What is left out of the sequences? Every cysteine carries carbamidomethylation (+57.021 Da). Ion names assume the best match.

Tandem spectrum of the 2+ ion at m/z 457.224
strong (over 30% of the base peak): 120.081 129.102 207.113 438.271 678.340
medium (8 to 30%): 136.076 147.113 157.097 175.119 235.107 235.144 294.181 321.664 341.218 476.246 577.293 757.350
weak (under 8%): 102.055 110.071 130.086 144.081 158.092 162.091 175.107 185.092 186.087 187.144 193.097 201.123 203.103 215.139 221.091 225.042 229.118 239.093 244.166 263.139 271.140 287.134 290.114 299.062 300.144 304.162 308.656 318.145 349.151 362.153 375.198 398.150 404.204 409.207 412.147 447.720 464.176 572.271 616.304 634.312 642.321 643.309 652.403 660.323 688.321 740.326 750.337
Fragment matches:
y1 +K	147.113
y2 +F	294.181
y3 +D	409.207
y4 +Y	572.271
y5 +A	643.309
y6 +N	757.350
b2 +GV	157.097
b3 +N	271.140
y1-NH3	130.086
y6-NH3	740.326
a2	129.102
int(NAY)	349.151
int(NAYD)	464.176
immonium F	120.081
immonium Y	136.076
Candidates, best first: {"GVNAYDFK": 0.99}
Modified residues: none; Formula: C42H60N10O13; Share of listed intensity explained: 31%; Bond coverage: 6 of 7; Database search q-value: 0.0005; Neutral mass: 912.433 Da; Stretches of unproven order: G1-V2

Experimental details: Enzymatic digestion was performed using trypsin. Run on Q Exactive HF, fragmented with HCD.